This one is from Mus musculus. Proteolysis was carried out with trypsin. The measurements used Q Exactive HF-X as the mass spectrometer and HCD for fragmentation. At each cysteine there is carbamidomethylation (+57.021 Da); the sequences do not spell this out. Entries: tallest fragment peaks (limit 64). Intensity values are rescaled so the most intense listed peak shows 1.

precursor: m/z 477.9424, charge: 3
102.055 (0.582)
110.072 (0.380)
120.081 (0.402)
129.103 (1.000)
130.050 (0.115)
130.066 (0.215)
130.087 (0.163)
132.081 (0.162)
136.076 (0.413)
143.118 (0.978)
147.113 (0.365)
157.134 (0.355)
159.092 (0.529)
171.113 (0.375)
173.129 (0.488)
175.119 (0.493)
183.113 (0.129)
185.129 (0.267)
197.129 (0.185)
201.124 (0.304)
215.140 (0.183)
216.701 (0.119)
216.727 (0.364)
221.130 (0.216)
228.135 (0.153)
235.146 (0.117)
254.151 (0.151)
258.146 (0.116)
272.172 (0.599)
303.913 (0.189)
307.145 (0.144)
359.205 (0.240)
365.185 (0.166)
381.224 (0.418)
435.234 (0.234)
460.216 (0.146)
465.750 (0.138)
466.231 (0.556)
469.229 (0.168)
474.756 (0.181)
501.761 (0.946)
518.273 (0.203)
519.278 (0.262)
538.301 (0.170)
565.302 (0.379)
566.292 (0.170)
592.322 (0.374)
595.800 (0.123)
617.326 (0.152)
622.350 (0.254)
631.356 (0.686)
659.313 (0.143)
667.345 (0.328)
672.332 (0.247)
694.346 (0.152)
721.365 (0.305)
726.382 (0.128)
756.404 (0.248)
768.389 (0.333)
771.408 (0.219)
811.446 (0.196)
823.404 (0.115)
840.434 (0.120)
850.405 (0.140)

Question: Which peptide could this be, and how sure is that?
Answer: AVSLLHTHTIPSR (confident)

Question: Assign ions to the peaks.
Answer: y1 175.119, y3 359.205, y7 811.446, y8^2+ 474.756, y11^2+ 631.356, b2 171.113, b3 258.146, y4-NH3^2+ 228.135, y8-H2O^2+ 465.750, y11-H2O^2+ 622.350, a2 143.118, immonium H 110.072

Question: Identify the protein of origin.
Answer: Stalled ribosome sensor GCN1 (Gcn1, E9PVA8), residues 950 to 962.